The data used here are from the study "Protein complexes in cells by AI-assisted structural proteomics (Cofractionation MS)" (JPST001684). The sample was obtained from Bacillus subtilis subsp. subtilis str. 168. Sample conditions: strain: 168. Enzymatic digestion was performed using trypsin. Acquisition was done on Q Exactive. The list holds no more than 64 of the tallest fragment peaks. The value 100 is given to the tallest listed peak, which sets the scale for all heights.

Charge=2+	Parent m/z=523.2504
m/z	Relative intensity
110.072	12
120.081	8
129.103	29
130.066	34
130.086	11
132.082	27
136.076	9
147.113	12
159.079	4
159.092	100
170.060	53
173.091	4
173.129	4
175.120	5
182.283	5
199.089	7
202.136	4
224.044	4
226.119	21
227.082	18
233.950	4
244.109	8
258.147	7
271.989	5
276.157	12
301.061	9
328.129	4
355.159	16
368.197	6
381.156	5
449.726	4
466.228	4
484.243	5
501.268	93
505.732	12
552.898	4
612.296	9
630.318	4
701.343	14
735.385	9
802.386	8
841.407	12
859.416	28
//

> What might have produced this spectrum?
1. WGTAEPQEK (0.99)

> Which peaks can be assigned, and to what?
129.103 = y1-H2O; 130.086 = y1-NH3; 147.113 = y1; 159.092 = immonium W; 173.091 = TA internal; 226.119 = PQ internal; 244.109 = b2; 258.147 = y2-H2O; 276.157 = y2; 355.159 = EPQ internal; 484.243 = y4-NH3; 501.268 = y4; 612.296 = y5-H2O; 630.318 = y5; 701.343 = y6; 802.386 = y7; 841.407 = y8-H2O; 859.416 = y8

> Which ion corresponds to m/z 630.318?
Identity of m/z 630.318: y5 - the last 5 residues (EPQEK), charge 1+.

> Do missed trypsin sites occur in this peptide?
It has none.

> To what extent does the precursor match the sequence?
Computed m/z 523.2511, giving -1.3 ppm error.

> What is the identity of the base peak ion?
Ion: immonium W. m/z: 159.092. Corresponds to the immonium ion of tryptophan.